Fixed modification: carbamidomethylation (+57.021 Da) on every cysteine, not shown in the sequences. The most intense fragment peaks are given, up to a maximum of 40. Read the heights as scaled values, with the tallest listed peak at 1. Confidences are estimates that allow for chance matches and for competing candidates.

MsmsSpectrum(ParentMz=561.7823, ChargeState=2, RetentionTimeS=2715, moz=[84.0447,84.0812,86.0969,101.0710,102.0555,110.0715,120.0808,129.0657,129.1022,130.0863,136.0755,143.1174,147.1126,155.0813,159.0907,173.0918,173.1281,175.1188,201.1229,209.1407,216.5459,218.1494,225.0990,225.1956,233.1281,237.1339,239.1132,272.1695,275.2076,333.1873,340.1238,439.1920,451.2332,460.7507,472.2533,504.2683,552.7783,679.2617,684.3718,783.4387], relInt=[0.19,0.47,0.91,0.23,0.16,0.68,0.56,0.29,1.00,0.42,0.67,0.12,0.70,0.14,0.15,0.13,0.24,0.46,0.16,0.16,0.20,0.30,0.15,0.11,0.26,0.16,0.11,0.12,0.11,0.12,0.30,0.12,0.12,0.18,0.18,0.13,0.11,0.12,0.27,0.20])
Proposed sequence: N(deam)SHVFFATAK
Probability correct: 99%
Mods: deamidation on N1
Calculated monoisotopic mass: 1121.5506 Da
Matched intensity: 50%
Bonds covered: 6 of 9
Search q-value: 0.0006
Protein's organism: Mus musculus
Peak labels:
147.1126	y1
218.1494	y2
684.3718	y6
783.4387	y7
460.7507	y8++
504.2683	y9++
340.1238	b3
439.1920	b4
129.1022	y1-H2O
130.0863	y1-NH3
201.1229	y2-NH3
552.7783	parent-H2O++
84.0812	imm. K-NH3
110.0715	imm. H
120.0808	imm. F

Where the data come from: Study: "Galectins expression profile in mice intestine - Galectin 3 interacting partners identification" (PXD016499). The analysed material came from Mus musculus. The sample: strain: C57BL/6; material: jejunum enterocytes. The peptides result from digestion with trypsin. MS2 fragmentation method: HCD.